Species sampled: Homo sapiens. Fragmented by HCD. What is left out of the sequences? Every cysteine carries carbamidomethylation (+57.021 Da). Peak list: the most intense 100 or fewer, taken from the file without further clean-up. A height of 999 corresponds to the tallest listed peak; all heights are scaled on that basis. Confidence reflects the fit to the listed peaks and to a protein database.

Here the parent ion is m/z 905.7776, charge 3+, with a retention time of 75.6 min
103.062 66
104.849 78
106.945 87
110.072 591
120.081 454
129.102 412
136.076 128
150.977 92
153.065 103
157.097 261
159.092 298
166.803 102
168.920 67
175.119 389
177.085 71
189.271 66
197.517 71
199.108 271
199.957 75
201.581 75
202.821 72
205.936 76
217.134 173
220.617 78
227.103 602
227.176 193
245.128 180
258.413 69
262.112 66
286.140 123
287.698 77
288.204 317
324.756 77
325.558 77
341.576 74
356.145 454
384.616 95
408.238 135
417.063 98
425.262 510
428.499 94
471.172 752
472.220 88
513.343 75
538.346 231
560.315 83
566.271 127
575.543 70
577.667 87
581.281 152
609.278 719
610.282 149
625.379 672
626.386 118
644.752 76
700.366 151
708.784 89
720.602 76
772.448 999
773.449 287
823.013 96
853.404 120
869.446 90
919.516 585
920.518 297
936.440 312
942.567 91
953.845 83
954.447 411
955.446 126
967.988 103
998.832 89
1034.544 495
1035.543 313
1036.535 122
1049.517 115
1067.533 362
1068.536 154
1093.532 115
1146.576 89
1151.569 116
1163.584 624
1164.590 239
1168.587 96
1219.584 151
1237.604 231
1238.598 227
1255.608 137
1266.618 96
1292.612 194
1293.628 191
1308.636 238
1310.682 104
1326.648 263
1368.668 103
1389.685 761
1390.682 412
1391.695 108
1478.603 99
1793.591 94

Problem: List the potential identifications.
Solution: (+43.01)-LEWHPFTLTSAPEEDFFSIHIR
Probability correct: 0.99

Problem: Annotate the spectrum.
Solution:
- immonium H, 110.07
- immonium F, 120.08
- a1, 129.10
- b1, 157.10
- immonium W, 159.09
- y1, 175.12
- int PE-CO, 199.11
- int PF-CO, 217.13
- int PE, 227.10
- int PF, 245.13
- b2, 286.14
- y2, 288.20
- int PEE, 356.15
- y3-NH3, 408.24
- y3, 425.26
- int PEED, 471.17
- b3, 472.22
- y4, 538.35
- a4, 581.28
- b4, 609.28
- b4 iso1, 610.28
- y5, 625.38
- y5 iso1, 626.39
- y6, 772.45
- y6 iso1, 773.45
- b6, 853.40
- y7, 919.52
- y7 iso1, 920.52
- b7-H2O, 936.44
- b7, 954.45
- b7 iso1, 955.45
- y8, 1034.54
- y8 iso1, 1035.54
- b8-H2O, 1049.52
- b8, 1067.53
- b8 iso1, 1068.54
- y9, 1163.58
- y9 iso1, 1164.59
- b9, 1168.59
- b10-H2O, 1237.60
- b10-H2O iso1, 1238.60
- b10, 1255.61
- b11-H2O, 1308.64
- b11, 1326.65
- y11, 1389.69
- y11 iso1, 1390.68
- y11 iso2, 1391.70

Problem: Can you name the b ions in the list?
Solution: b1, b2, b3, b4, b6, b7, b8, b9, b10 and b11.

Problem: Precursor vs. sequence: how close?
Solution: That is an error of -0.7 ppm, since the calculated m/z is 905.7782.